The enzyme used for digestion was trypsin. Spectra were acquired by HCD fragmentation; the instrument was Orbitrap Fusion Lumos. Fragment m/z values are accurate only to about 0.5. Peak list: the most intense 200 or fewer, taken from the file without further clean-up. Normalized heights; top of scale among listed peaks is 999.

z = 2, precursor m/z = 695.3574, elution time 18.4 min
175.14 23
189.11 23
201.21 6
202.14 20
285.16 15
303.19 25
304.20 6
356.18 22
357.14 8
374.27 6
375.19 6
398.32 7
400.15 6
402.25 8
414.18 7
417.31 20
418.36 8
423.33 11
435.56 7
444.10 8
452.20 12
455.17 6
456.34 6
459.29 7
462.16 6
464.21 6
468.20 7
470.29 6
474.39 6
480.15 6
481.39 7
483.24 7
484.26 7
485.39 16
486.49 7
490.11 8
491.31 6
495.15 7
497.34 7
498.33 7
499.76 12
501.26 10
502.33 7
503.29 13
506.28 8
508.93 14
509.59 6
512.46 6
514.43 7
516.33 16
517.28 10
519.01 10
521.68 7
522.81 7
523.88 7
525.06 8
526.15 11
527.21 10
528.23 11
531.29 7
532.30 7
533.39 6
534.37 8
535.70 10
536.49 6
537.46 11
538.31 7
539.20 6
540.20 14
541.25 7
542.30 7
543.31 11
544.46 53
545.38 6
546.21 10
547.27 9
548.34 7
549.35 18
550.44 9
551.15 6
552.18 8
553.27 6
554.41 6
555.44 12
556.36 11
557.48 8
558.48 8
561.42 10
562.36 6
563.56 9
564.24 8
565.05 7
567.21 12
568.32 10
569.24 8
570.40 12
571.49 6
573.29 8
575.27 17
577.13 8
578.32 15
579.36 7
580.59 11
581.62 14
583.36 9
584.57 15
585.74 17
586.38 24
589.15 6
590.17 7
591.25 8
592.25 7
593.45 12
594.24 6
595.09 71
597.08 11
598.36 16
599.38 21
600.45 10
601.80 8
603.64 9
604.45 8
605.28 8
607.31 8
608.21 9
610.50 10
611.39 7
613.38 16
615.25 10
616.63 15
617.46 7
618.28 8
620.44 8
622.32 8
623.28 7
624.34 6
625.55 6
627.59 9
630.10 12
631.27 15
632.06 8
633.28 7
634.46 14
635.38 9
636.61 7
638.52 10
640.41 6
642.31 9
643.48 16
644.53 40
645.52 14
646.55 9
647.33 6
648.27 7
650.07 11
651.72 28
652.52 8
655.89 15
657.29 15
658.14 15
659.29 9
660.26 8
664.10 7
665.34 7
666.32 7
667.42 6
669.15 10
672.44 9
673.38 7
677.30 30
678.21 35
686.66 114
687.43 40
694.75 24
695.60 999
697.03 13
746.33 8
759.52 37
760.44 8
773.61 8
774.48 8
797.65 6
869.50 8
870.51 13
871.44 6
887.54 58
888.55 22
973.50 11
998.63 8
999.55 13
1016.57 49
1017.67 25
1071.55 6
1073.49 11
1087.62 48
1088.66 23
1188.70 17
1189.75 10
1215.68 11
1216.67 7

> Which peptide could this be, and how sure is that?
SNTAEQDKVNKR
Chance of being right: 99%

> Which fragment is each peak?
175.14 y1; 202.14 b2; 285.16 b3-H2O; 356.18 b4-H2O; 374.27 b4; 417.31 y3; 498.33 y4-H2O; 503.29 b5; 508.93 y8^2+; 516.33 y4; 595.09 y10^2+; 613.38 b6-H2O; 631.27 b6; 644.53 y5; 645.52 y5 13C; 686.66 precursor-H2O^2+; 746.33 b7; 759.52 y6; 760.44 y6 13C; 869.50 y7-H2O; 870.51 y7-NH3; 871.44 y7-NH3 13C; 887.54 y7; 888.55 y7 13C; 973.50 b9; 998.63 y8-H2O; 999.55 y8-NH3; 1016.57 y8; 1017.67 y8 13C; 1087.62 y9; 1088.66 y9 13C; 1188.70 y10; 1189.75 y10 13C; 1215.68 b11; 1216.67 b11 13C

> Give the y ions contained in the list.
y1, y3, y4, y5, y6, y7, y8, y9 and y10.

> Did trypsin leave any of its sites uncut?
No cut occurred after K8 and K11, so the count is 2.

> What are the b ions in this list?
b2, b4, b5, b6, b7, b9 and b11.